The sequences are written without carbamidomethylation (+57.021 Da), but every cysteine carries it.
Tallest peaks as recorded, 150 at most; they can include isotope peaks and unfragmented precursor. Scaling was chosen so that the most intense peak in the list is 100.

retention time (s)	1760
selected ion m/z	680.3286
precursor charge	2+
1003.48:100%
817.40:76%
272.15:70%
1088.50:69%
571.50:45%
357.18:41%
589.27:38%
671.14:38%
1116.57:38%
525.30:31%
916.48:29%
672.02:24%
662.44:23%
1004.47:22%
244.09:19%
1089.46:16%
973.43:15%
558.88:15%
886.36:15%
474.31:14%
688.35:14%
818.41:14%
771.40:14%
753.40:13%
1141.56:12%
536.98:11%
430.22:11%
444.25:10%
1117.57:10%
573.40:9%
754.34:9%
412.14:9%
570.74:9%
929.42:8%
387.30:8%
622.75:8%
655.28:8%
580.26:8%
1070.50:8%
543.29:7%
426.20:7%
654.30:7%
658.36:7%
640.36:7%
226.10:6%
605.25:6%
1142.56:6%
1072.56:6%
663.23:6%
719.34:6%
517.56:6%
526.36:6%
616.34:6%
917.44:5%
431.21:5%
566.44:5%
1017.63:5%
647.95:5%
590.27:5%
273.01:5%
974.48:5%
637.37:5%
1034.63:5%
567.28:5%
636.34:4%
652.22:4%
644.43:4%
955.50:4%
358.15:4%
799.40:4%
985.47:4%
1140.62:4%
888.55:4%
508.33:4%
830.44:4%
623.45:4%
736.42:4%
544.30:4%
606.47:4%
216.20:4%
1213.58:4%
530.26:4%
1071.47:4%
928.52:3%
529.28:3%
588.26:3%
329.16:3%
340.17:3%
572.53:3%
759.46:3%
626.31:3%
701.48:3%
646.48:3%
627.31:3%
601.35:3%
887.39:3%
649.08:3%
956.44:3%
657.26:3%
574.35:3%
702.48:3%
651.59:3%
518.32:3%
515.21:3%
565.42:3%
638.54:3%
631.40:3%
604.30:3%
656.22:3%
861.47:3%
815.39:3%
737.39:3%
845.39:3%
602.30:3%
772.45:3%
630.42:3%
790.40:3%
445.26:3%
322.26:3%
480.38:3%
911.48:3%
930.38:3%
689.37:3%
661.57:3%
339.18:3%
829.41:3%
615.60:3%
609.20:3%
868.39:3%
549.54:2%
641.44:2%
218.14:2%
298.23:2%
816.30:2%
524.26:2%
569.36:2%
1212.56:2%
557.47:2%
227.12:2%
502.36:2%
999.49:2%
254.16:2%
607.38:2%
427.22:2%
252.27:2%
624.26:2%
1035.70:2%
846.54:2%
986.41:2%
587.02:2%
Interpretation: NEISVEVDSDPR (prob. 0.99)
Chemical formula: C55H90N16O24 | Calculated mass: 1358.6314 Da | Intensity explained: 63% | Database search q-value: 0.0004
Peak labels: 272.15 [y2], 387.30 [y3], 474.31 [y4], 589.27 [y5], 688.35 [y6], 817.40 [y7], 916.48 [y8], 1003.48 [y9], 1116.57 [y10], 558.88 [y10^2], 244.09 [b2], 357.18 [b3], 444.25 [b4], 543.29 [b5], 771.40 [b7], 886.36 [b8], 973.43 [b9], 1088.50 [b10], 254.16 [y2-18], 799.40 [y7-18], 985.47 [y9-18], 226.10 [b2-18], 339.18 [b3-18], 340.17 [b3-17], 426.20 [b4-18], 525.30 [b5-18], 654.30 [b6-18], 655.28 [b6-17], 753.40 [b7-18], 868.39 [b8-18], 1070.50 [b10-18], 216.20 [a2], 329.16 [a3], 671.14 [parent-18^2], 358.15 [b3 13C], 445.26 [b4 13C], 544.30 [b5 13C], 590.27 [y5 13C], 656.22 [b6-17 13C], 689.37 [y6 13C], 772.45 [b7 13C], 818.41 [y7 13C], 887.39 [b8 13C], 917.44 [y8 13C], 974.48 [b9 13C], 1004.47 [y9 13C], 1089.46 [b10 13C], 1117.57 [y10 13C]

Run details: The sample: run type: standard; material: synthetic tryptic peptide pool. Fragmentation by CID; spectra measured on Orbitrap Fusion ETD. Fragment masses are of low resolution, good to about 0.5 m/z. These are synthetic peptides, not a digest.